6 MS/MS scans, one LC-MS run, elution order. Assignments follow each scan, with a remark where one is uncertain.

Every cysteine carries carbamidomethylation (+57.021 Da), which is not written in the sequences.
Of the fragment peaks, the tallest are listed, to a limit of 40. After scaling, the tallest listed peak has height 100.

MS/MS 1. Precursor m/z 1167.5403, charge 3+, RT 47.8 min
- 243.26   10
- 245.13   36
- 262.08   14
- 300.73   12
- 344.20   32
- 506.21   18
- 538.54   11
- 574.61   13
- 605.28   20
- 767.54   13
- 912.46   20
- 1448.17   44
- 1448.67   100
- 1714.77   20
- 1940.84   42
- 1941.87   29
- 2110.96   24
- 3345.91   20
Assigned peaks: 1448.67 (b29^2+i) | 1448.17 (b29^2) | 1940.84 (y19) | 245.13 (internal PF) | 344.20 (internal PFV) | 2110.96 (y21) | 912.46 (y9) | 605.28 (b5) | 1714.77 (y17) | 506.21 (b4) | 262.08 (b2)
Likeliest peptide: TCPFVPGNASGMAVGLPEGQMGNSEVGHLNMGAGR with an M+1 precursor (0.55); anything else (0.45)

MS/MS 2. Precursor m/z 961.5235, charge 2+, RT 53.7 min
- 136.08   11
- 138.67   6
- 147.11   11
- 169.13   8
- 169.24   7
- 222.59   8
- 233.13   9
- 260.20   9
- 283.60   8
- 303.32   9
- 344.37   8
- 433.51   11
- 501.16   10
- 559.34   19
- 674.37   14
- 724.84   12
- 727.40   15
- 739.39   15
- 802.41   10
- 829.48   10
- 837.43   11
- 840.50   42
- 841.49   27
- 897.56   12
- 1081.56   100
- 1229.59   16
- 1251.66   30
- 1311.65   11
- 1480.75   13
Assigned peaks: 1081.56 (y9) | 840.50 (b8) | 1251.66 (y11) | 559.34 (y5) | 727.40 (b7) | 674.37 (y6) | 837.43 (y7) | 136.08 (imm. Y) | 147.11 (y1) | 260.20 (y2)
Likeliest peptide: KLAEDLGIPFYDGELLK with an M+1 precursor (0.99)
Molecular formula: C90H141N19O27; Theoretical neutral mass: 1920.0244 Da; Backbone bonds with an ion: 8 of 16; From protein: Cytidylate kinase (ANACAC_01462, B0MD19); Organism: Anaerostipes caccae

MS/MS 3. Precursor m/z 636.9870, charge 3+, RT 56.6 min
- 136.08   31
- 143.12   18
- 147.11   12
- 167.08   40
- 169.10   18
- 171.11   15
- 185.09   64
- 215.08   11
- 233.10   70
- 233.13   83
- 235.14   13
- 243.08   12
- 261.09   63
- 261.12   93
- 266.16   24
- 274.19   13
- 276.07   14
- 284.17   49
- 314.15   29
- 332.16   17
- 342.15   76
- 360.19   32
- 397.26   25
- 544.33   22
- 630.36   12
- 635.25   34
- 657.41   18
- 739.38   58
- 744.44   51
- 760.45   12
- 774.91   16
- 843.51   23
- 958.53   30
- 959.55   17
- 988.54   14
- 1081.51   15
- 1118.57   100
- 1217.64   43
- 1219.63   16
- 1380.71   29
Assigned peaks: 1118.57 (y9) | 261.12 (internal PY) | 233.13 (internal PY-CO) | 342.15 (b3-H2O) | 233.10 (a2) | 261.09 (b2) | 739.38 (y12^2) | 744.44 (y6) | 284.17 (y2) | 1217.64 (y10) | 635.25 (internal PYVCD) | 360.19 (internal PYV) | 136.08 (imm. Y) | 958.53 (y8) | 1380.71 (y11) | 397.26 (y3) | 266.16 (y2-H2O) | 843.51 (y7) | 544.33 (y4) | 169.10 (internal AP) | 657.41 (y5) | 143.12 (internal VA-CO) | 332.16 (a3) | 774.91 (y13^2) | 171.11 (internal VA) | 276.07 (internal CD) | 243.08 (b2-H2O) | 147.11 (y1)
Likeliest peptide: EMVAPYVCDVSLFLHK with an M+1 precursor (0.99)
Molecular formula: C87H134N20O24S2; Theoretical neutral mass: 1906.9321 Da; Backbone bonds with an ion: 14 of 15; From protein: Adenylosuccinate synthetase (purA, B0MBL3); Organism: Anaerostipes caccae

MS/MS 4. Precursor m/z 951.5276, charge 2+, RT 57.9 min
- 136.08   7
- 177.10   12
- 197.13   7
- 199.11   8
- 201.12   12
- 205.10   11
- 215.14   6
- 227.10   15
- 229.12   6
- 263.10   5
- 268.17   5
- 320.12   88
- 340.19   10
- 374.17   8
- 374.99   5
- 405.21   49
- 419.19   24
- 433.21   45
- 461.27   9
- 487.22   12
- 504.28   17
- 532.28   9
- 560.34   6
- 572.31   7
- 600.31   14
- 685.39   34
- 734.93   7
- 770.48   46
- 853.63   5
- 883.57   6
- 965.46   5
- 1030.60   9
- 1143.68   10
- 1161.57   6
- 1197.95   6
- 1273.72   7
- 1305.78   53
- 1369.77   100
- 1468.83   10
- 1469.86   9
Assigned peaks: 1369.77 (y12) | 320.12 (b3) | 1305.78 (y12-CH4SO) | 405.21 (a4) | 770.48 (y7) | 433.21 (b4) | 685.39 (y12^2) | 504.28 (a5) | 227.10 (internal PE) | 600.31 (internal PEIM[+15.9949]I) | 201.12 (internal DI-CO) | 487.22 (internal PEIM[+15.9949]) | 177.10 (a2) | 205.10 (b2) | 340.19 (internal PEI) | 1468.83 (y13) | 1143.68 (y10) | 532.28 (b5) | 1030.60 (y9) | 461.27 (y4) | 199.11 (internal PE-CO) | 197.13 (internal VP) | 734.93 (y13^2) | 883.57 (y8) | 229.12 (internal DI) | 560.34 (y5) | 263.10 (internal FD)
Likeliest peptide: GFDIVPEIM[+15.9949]IPLVGEKK with an M+1 precursor (0.99)
Molecular formula: C88H145N19O25S; Theoretical neutral mass: 1900.0380 Da; Backbone bonds with an ion: 10 of 16; From protein: Pyruvate, phosphate dikinase (ppdK, B0MAG9); Organism: Anaerostipes caccae

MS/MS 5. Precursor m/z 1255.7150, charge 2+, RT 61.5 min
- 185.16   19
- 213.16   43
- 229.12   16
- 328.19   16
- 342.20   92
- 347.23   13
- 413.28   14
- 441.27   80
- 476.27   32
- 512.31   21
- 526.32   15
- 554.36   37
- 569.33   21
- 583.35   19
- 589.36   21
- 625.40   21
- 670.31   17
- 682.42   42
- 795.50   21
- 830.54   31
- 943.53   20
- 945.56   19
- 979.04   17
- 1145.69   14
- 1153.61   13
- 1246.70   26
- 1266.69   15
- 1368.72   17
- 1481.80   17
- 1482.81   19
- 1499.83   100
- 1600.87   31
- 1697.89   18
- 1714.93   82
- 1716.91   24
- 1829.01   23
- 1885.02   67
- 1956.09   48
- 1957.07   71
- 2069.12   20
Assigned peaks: 1499.83 (y13) | 342.20 (b3) | 1714.93 (y15) | 441.27 (b4) | 1885.02 (y17) | 1956.09 (y18) | 213.16 (b2) | 682.42 (b7) | 554.36 (b5) | 476.27 (y4) | 1600.87 (y14) | 830.54 (y7) | 1246.70 (parent-NH3^2) | 625.40 (b6) | 795.50 (b8) | 589.36 (y5) | 1482.81 (y13-NH3) | 185.16 (a2) | 945.56 (y8) | 1697.89 (y15-NH3) | 670.31 (internal PQETVD) | 328.19 (internal VEV) | 229.12 (internal VE) | 413.28 (a4) | 1145.69 (y10) | 347.23 (y3)
Likeliest peptide: LVEVIAGINTPQETVDKIIEISK with an M+1 precursor (0.99)
Molecular formula: C112H193N27O37; Theoretical neutral mass: 2508.4051 Da; Backbone bonds with an ion: 15 of 22; From protein: 3-hydroxybutyryl-CoA dehydrogenase (ANACAC_00254, B0M9N2); Organism: Anaerostipes caccae

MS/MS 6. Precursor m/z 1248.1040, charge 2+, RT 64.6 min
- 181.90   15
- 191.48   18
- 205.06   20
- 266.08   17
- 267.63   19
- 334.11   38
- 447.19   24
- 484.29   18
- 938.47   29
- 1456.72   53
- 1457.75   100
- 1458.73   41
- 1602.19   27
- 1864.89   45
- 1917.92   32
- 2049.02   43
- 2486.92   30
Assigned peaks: 1456.72 (y11) | 334.11 (b3) | 447.19 (b4) | 205.06 (b2)
Likeliest peptide: GM[+15.9949]EILANYEPNLHFISEWWK with an M+2 precursor (0.60); anything else (0.40)

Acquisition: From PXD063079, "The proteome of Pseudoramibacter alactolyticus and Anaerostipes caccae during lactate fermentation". Organisms in this study: Anaerostipes caccae and Pseudoramibacter alactolyticus. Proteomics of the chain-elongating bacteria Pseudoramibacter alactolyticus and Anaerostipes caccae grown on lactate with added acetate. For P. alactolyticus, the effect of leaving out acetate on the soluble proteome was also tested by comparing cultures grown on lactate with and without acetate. The proteins underwent trypsin digestion. Measured on Q Exactive (HCD).